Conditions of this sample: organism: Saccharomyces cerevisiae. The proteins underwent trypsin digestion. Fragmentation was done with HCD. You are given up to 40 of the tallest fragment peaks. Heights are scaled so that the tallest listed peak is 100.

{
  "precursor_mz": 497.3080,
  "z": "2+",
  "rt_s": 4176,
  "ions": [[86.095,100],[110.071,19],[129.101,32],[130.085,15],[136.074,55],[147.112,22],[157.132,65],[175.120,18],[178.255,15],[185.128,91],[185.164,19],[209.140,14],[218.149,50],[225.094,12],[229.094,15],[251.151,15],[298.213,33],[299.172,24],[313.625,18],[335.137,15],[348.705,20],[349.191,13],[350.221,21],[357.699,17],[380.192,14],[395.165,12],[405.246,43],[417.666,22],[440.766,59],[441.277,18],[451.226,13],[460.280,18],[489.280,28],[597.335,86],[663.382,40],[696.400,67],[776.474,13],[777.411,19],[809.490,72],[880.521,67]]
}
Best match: IALVHLEAK [0.99]
Mods: none; Molecular formula: C46H80N12O12; Precursor error: -0.4 ppm; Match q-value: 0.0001
Peak assignments: imm. L/I (86.095) | imm. H (110.071) | y1-H2O+ (129.101) | y1-NH3+ (130.085) | y1+ (147.112) | a2+ (157.132) | b2+ (185.128) | y2+ (218.149) | internal-HL (251.151) | b3+ (298.213) | y5++ (299.172) | y6++ (348.705) | internal-LVH (350.221) | internal-HLE (380.192) | y7++ (405.246) | y8++ (440.766) | y4+ (460.280) | y5+ (597.335) | y6+ (696.400) | b7+ (776.474) | y7+ (809.490) | y8+ (880.521)